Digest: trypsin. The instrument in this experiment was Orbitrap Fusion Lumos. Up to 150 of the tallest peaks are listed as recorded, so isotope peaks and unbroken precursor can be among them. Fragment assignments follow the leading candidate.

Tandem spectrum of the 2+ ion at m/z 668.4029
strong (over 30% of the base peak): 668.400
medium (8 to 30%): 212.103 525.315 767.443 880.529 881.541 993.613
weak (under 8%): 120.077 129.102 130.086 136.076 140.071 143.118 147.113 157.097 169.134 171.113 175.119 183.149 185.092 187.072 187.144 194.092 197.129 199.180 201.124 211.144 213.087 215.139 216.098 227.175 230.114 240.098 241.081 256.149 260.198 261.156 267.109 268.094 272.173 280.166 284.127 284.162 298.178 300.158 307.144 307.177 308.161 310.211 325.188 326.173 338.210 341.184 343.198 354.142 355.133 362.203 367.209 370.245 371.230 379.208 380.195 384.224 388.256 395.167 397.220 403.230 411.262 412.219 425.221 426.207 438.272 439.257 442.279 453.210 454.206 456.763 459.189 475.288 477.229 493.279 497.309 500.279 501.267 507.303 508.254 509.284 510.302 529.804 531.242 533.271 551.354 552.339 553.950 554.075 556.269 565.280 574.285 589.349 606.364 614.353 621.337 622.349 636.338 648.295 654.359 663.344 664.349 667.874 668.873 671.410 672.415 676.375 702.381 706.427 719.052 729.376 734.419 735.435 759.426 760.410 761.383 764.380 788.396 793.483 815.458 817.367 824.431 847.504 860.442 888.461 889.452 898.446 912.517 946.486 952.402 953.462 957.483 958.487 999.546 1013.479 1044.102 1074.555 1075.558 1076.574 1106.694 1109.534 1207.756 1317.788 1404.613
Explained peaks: 129.102 y1-18, 130.086 y1-17, 147.113 y1, 212.103 b2-18, 213.087 b2-17, 230.114 b2, 260.198 y2, 325.188 b3-18, 326.173 b3-17, 343.198 b3, 370.245 y3-18, 371.230 y3-17, 379.208 internal HQL, 380.195 internal LEH, 384.224 y6^2+, 388.256 y3, 395.167 internal EHQ, 438.272 b4-18, 439.257 b4-17, 493.279 internal LLEH, 497.309 y8^2+, 507.303 y4-18, 508.254 internal LEHQ, 525.315 y4, 529.804 b9-18^2+, 551.354 b5-18, 552.339 b5-17, 654.359 y5, 668.400 precursor^2+, 767.443 y6, 793.483 b7-18, 880.529 y7, 993.613 y8, 1106.694 y9, 1207.756 y10
Potential peptides: {"QTIILLEHQLK": "99%"}
Formula: C61H106N16O17
Calculated mass: 1334.7922 Da
Precursor mass error: -0.7 ppm
Cleavages seen: 10 of 10
Protein: Cilia- and flagella-associated protein 263 (g.17881, A0A1B6ELY9)
Protein positions: 162-172
Neutral mass: 1334.791 Da